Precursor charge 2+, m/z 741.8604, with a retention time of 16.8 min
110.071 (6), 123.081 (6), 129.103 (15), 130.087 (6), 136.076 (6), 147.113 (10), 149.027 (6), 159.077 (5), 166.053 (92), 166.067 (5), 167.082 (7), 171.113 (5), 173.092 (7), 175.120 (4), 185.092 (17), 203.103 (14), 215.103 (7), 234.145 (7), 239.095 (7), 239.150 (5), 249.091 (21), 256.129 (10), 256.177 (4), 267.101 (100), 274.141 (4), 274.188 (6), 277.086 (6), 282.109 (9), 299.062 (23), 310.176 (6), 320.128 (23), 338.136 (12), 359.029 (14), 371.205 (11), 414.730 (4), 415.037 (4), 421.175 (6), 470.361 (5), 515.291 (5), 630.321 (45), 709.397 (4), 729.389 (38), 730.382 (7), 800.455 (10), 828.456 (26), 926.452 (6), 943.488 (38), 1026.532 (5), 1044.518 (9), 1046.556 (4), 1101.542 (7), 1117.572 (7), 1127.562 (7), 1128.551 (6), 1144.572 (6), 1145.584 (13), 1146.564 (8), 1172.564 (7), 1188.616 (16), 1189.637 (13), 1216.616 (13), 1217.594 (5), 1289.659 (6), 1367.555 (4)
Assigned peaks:
- 159.077: internal-GT
- 166.053: y1
- 173.092: internal-TA
- 203.103: y2-CH4SO
- 215.103: internal-DV
- 249.091: y2-H2O
- 267.101: y2
- 274.141: y3-CH4SO
- 320.128: y3-H2O
- 338.136: y3
- 414.730: b8^2+
- 421.175: y4-H2O
- 515.291: b5
- 630.321: b6
- 729.389: b7
- 828.456: b8
- 926.452: b9-NH3
- 943.488: b9
- 1026.532: b10-H2O
- 1044.518: b10
- 1127.562: b11-H2O
- 1128.551: b11-NH3
- 1145.584: b11
- 1188.616: a12
- 1216.616: b12
Possible sequences:
#1 RLSGTDVVDTTATM[+15.9949]	0.99
Modifications: oxidation on M14
Theoretical neutral mass: 1481.7032 Da
Error: +2.1 ppm
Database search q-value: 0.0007
Protein match: Large ribosomal subunit protein bL35 (rpmI, A0A0K2G751)
Protein positions: 42-55
Protein's organism: Nitrospira moscoviensis
Termini: one end was not made by the enzyme

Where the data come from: The analysed material came from Nitrospira moscoviensis. Experimental condition: strain: M-1; genome: NZ_CP011801.1; material: cells; medium: NOB mineral salts medium with nitrite; setting: membrane bioreactor, steady state; extract: membrane protein fraction (DDM solubilised). The protease here was trypsin. Spectra from Q Exactive.